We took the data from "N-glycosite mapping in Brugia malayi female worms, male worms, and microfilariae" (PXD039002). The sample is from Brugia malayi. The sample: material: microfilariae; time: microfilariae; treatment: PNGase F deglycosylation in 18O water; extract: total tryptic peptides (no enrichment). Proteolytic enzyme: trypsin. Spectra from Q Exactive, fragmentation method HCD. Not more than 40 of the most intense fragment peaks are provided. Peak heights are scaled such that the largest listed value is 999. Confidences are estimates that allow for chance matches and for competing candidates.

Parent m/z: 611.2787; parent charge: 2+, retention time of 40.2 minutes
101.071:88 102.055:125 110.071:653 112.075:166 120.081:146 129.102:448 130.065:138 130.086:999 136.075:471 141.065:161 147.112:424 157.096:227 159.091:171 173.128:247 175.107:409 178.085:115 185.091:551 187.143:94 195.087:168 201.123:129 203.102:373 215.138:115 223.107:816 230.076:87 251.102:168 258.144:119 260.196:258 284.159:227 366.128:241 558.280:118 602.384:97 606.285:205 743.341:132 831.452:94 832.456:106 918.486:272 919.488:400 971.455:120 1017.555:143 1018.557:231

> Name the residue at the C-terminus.
Lysine [K].

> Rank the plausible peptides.
SYDLHGSWEK (99%)

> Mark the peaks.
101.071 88 unassigned
102.055 125 imm. E
110.071 653 imm. H
112.075 166 unassigned
120.081 146 unassigned
129.102 448 y(1)-H2O
130.065 138 unassigned
130.086 999 y(1)-NH3
136.075 471 imm. Y
141.065 161 unassigned
147.112 424 y(1)
157.096 227 unassigned
159.091 171 imm. W
173.128 247 unassigned
175.107 409 unassigned
178.085 115 unassigned
185.091 551 unassigned
187.143 94 unassigned
195.087 168 int(HG)
201.123 129 unassigned
203.102 373 unassigned
215.138 115 unassigned
223.107 816 a(2)
230.076 87 unassigned
251.102 168 b(2)
258.144 119 y(2)-H2O
260.196 258 unassigned
284.159 227 unassigned
366.128 241 b(3)
558.280 118 unassigned
602.384 97 unassigned
606.285 205 y(5)
743.341 132 y(6)
831.452 94 unassigned
832.456 106 unassigned
918.486 272 unassigned
919.488 400 unassigned
971.455 120 y(8)
1017.555 143 unassigned
1018.557 231 unassigned

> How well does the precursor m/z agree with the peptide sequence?
Referenced to the computed m/z of 611.2804, the error is -2.7 ppm.

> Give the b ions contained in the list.
b2 and b3.